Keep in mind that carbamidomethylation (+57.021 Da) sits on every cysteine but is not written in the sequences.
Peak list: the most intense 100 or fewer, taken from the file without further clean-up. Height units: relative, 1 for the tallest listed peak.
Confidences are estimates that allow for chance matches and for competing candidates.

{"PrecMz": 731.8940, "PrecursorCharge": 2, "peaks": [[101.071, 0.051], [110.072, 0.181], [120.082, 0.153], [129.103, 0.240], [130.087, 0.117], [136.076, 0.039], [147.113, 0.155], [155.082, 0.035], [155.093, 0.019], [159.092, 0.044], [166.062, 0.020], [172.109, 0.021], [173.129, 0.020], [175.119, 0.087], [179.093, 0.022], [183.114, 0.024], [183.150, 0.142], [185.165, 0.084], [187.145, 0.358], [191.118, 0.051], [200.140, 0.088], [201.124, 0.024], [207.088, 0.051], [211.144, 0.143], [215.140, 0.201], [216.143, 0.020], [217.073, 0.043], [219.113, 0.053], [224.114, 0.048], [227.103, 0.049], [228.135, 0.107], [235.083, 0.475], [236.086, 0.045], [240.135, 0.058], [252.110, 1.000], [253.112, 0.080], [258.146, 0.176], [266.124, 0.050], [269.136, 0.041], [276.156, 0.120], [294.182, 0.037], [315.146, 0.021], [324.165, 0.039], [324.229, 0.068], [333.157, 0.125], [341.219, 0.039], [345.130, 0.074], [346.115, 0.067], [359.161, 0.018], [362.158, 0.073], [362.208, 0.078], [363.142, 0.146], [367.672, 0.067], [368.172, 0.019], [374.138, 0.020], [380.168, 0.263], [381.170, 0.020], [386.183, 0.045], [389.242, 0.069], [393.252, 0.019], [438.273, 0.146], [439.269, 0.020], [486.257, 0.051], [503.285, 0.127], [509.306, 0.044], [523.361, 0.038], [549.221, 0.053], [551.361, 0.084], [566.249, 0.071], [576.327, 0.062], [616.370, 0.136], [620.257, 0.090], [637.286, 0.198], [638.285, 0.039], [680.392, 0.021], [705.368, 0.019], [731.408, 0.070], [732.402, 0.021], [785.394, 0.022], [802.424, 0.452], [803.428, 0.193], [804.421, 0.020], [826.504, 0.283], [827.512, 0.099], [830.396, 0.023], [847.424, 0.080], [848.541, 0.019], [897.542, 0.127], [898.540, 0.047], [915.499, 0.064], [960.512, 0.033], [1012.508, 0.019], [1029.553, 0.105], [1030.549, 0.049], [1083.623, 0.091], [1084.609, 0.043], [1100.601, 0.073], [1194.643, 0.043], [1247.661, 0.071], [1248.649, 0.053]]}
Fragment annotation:
147.11  y1 +K
276.16  y2 +E
389.24  y3 +I
503.29  y4 +N
616.37  y5 +L
826.50  y7 +PI
897.54  y8 +A
1083.62  y9 +W
252.11  b2 +NH
380.17  b3 +Q
566.25  b4 +W
637.29  b5 +A
367.67  b6++ +P
847.42  b7 +I
960.51  b8 +L
129.10  y1-H2O
130.09  y1-NH3
258.15  y2-H2O
486.26  y4-NH3
1194.64  y10-NH3
235.08  b2-NH3
362.16  b3-H2O
363.14  b3-NH3
549.22  b4-NH3
620.26  b5-NH3
359.16  b6-NH3++
830.40  b7-NH3
224.11  a2
183.15  internal PI-CO
200.14  internal LN-CO
211.14  internal PI
228.14  internal LN
266.12  internal HQ
315.15  internal QW
324.23  internal PIL
341.22  internal ILN
386.18  internal QWA
438.27  internal PILN
551.36  internal PILNI
101.07  imm(Q)
110.07  imm(H)
159.09  imm(W)
236.09  b2-NH3 isotope
253.11  b2 isotope
368.17  b6++ isotope
381.17  b3 isotope
638.29  b5 isotope
827.51  y7 isotope
898.54  y8 isotope
Putative IDs:
  NHQWAPILNIEK: 99%
PTMs: none | Calculated mass: 1461.7728 Da | Bond coverage: 10 of 11 | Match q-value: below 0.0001 | From protein: Large ribosomal subunit protein uL15 (rpl-28, P08978) | Position in protein: 66-77 | Taxon: Neurospora crassa | Neutral mass: 1461.773 Da | Order not shown by the fragments: N1-H2

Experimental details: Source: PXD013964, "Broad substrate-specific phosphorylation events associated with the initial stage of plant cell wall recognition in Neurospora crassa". Taxonomy: Neurospora crassa. Sample details: strain: FGSC 2489; genotype: wild type; medium: Vogel's salts, pre-grown on 2% sucrose; treatment: cellobiose; dose: 0.5%; time: 2 minute. Digestion enzyme: trypsin. Instrument for these spectra: Q Exactive.